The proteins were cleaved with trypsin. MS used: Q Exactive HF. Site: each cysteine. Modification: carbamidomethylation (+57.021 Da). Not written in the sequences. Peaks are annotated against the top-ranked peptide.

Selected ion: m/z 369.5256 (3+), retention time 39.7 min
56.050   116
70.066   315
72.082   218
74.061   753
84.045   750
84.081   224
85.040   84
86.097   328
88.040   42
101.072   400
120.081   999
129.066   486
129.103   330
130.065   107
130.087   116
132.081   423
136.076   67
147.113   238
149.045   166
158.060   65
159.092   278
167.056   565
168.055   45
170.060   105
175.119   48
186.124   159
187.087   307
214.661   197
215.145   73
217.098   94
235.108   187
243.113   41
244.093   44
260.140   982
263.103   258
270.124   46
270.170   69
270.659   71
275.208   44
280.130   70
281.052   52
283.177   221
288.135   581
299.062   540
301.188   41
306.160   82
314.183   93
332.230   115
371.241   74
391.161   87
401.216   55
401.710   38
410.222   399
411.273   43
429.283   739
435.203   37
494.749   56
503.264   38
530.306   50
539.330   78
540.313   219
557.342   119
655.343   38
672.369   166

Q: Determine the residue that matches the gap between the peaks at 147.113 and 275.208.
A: Observed difference: 128.095. Matching residue: lysine (K). Residue mass: 128.095.

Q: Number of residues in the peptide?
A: Length: 9 residues.

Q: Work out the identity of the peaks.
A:
- y1 +K, 147.113
- y1^2+, 74.061
- y2 +K, 275.208
- y3 +G, 332.230
- y4 +P, 429.283
- y4^2+, 215.145
- y5 +Q, 557.342
- y6 +D, 672.369
- y7^2+ +F, 410.222
- y8^2+ +W, 503.264
- b2 +TW, 288.135
- b3 +F, 435.203
- y1-H2O, 129.103
- y1-NH3, 130.087
- y4-H2O, 411.273
- y5-NH3, 540.313
- y5-NH3^2+, 270.659
- y6-NH3, 655.343
- y7-H2O^2+, 401.216
- y7-NH3^2+, 401.710
- y8-NH3^2+, 494.749
- b2-H2O, 270.124
- a2, 260.140
- GK internal, 186.124
- FD-CO internal, 235.108
- DQ internal, 244.093
- FD internal, 263.103
- PGK internal, 283.177
- FDQ internal, 391.161
- Imm-P, 70.066
- Imm-Q-NH3, 84.045
- Imm-K-NH3, 84.081
- Imm-D, 88.040
- Imm-Q, 101.072
- Imm-F, 120.081
- Imm-W, 159.092

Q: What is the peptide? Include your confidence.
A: TWFDQPGKK
Probability: 99%

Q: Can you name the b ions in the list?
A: b2 and b3.

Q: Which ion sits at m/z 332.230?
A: The ion observed at m/z 332.230 is y3. It represents the last 3 residues (GKK), charge 1+.

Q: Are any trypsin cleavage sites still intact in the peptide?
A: The missed-cleavage count is 1, with no cut after K8.